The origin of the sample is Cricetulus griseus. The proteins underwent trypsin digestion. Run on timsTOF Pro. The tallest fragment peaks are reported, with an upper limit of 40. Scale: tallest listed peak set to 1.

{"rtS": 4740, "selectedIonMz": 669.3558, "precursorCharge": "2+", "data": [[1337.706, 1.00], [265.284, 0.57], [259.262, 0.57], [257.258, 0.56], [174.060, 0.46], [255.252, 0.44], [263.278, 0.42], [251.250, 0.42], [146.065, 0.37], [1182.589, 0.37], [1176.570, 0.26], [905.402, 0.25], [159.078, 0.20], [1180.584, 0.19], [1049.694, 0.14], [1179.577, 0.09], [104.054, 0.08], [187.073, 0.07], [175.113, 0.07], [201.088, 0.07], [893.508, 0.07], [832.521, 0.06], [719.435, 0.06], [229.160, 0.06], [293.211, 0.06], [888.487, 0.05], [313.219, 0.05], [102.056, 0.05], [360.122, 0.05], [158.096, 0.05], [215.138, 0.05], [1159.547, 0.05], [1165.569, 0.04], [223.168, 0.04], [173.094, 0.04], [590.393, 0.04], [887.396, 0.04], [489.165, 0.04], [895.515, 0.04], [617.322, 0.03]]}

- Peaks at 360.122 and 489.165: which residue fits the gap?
  The spacing of 129.043 matches glutamate (E), whose residue mass is 129.043.

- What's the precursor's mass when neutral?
  It is 1336.697 Da, since (m/z − 1.00728) × 2 gives that value.

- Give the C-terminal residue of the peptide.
  Lysine [K].

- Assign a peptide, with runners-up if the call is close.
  {"[Acetyl]-MDAELERK[TMTpro]": "98%"}

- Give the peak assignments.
  1337.706 [p], 174.060 [b1], 146.065 [a1], 104.054 [immonium M], 832.521 [y4-NH3], 719.435 [y3-NH3], 102.056 [immonium E], 360.122 [b3], 590.393 [y2-NH3], 887.396 [b7], 489.165 [b4]